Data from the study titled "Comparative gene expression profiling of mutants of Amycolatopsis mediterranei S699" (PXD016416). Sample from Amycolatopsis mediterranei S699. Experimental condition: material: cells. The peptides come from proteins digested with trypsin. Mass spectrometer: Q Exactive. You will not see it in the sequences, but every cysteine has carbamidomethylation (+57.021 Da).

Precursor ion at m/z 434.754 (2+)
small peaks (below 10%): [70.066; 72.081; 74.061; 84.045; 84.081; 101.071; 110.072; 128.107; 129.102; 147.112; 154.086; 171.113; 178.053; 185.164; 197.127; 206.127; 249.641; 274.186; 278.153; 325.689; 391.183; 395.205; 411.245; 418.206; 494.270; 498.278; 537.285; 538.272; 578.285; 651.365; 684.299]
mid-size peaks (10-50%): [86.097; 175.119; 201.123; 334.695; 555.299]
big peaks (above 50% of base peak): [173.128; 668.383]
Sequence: TVIGSHVR, almost certain, 99%
Modified residues: none | Molecular formula: C37H65N13O11 | Explained intensity: 87% | Backbone bonds with an ion: 6 of 7 | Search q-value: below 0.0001 | Protein match: Bifunctional protein GlmU (glmU, A0A9R0P624) | Residues: 404-411 | Stretches of unproven order: T1-V2
Fragment ions: y1 = 175.119; y2 = 274.186; y3 = 411.245; y4 = 498.278; y4(2+) = 249.641; y5 = 555.299; y5(2+) = 278.153; y6 = 668.383; y6(2+) = 334.695; b2 = 201.123; y5-H2O = 537.285; y5-NH3 = 538.272; y6-H2O(2+) = 325.689; a1 = 74.061; a2 = 173.128; internal IG = 171.113; internal IGSH = 395.205; imm. V = 72.081; imm. L/I = 86.097; imm. H = 110.072